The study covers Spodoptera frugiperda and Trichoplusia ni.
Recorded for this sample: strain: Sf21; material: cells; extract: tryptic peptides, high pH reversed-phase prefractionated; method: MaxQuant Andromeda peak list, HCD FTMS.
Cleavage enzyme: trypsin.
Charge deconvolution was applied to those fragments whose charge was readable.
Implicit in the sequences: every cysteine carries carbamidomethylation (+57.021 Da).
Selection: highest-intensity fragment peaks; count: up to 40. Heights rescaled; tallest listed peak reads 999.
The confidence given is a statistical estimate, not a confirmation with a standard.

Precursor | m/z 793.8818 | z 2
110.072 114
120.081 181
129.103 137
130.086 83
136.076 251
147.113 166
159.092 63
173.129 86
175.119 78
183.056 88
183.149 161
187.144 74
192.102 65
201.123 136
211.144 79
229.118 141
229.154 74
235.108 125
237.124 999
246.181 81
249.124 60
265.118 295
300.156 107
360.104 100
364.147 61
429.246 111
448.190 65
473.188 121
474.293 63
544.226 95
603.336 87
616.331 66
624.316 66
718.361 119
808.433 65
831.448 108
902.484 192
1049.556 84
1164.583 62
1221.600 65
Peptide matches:
1. TYTGN[+0.9840]FAIDEDIVK (prob. 0.99)
Modified residues: deamidation on N5
Intensity explained: 71%
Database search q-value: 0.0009
Measured neutral mass: 1585.749 Da
Order not shown by the fragments: T1-Y2, D11-I12
Ions assigned: Imm-F (120.081), y1-H2O (129.103), y1-NH3 (130.086), Imm-Y (136.076), y1 (147.113), int. ID-CO (201.123), int. ID (229.118), y2-NH3 (229.154), a2 (237.124), y2 (246.181), b2 (265.118), int. AID (300.156), int. DED (360.104), int. IDED (473.188), y4 (474.293), y5 (603.336), y6 (718.361), y7 (831.448), y8 (902.484), y9 (1049.556), y10 (1164.583), y11 (1221.600)